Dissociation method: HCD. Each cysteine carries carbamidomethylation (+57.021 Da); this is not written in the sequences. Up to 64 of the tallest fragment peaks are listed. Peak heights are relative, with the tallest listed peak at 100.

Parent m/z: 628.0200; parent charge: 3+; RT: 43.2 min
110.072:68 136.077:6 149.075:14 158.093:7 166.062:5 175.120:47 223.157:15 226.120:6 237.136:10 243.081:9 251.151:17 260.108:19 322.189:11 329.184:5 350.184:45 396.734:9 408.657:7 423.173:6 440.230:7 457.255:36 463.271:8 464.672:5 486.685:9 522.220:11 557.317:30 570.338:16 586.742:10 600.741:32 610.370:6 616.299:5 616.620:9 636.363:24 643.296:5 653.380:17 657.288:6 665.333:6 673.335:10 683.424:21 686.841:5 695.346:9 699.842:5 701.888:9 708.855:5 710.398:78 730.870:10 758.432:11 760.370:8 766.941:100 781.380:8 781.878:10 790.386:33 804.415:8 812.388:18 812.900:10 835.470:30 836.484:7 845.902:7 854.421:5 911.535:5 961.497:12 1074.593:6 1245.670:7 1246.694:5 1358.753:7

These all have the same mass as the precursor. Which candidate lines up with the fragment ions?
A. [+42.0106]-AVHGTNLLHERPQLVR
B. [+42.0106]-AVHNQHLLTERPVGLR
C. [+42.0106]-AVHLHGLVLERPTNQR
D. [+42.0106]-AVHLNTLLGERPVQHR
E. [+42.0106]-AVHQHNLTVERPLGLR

Answer: D
Number of matched b and y ions: 4 for A, 4 for B, 6 for C, 10 for D and 4 for E.

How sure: very high
Peak assignments: y1 at 175.120, y5 at 636.363, y6^2+ at 396.734, y11^2+ at 653.380, y12^2+ at 710.398, y13^2+ at 766.941, y14^2+ at 835.470, y14^3+ at 557.317, b3 at 350.184, b4 at 463.271, b11 at 1246.694, y1-17 at 158.093, y8-17 at 961.497, y9-17 at 1074.593, y12-17^2+ at 701.888, y13-17^2+ at 758.432, a3 at 322.189, internal HL-28 at 223.157, internal VH at 237.136, internal HL at 251.151, internal LNT at 329.184, internal GERP at 440.230, imm. H at 110.072